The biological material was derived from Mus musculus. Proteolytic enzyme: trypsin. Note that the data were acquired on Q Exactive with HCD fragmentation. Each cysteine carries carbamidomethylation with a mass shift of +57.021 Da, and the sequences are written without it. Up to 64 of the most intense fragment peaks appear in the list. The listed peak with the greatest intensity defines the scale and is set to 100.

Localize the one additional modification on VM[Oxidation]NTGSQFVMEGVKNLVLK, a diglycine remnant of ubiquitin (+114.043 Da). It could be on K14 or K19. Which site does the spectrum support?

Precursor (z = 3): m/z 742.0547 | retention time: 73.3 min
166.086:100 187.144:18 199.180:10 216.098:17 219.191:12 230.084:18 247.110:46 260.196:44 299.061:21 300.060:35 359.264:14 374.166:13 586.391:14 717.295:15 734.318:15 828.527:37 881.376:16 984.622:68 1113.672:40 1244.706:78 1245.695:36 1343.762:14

The modification is placed on K14, which gives VM[Oxidation]NTGSQFVMEGVK[GG]NLVLK. K14 fits y2 at 260.196 and y3 at 359.264; the alternative, K19, fails to.

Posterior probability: 99%
Peak identities:
ion	m/z
y2	260.20
y3	359.26
y5	586.39
y6	828.53
y8	984.62
y9	1113.67
y10	1244.71
y11	1343.76
b2	247.11
b7	734.32
b8	881.38
b7-NH3	717.30
internal NT	216.10
internal TGSQ	374.17